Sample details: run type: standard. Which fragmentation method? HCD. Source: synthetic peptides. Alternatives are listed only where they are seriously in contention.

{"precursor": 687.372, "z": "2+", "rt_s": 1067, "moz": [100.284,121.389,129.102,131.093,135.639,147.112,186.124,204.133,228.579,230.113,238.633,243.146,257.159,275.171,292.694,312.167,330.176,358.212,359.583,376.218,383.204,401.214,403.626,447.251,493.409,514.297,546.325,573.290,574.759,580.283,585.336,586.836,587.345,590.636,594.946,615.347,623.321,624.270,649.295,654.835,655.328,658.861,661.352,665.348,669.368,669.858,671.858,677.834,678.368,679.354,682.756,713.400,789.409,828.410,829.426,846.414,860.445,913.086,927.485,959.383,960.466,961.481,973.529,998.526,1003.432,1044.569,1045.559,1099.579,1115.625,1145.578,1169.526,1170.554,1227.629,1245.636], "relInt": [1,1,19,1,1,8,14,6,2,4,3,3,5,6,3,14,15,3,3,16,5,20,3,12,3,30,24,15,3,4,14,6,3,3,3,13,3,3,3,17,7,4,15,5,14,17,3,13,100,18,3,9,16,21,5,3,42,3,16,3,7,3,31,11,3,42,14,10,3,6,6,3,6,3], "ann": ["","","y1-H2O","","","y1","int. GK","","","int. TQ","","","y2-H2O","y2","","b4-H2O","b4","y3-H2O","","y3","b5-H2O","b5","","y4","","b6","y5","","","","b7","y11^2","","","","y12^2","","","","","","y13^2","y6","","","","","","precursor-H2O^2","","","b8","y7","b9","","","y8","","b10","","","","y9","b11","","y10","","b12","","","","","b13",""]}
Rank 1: GSGKALAQDVATQK (99%)
Mods: none; Chemical formula: C57H100N18O21; Monoisotopic mass: 1372.7310 Da; Explained intensity: 71%; Order taken from the database: none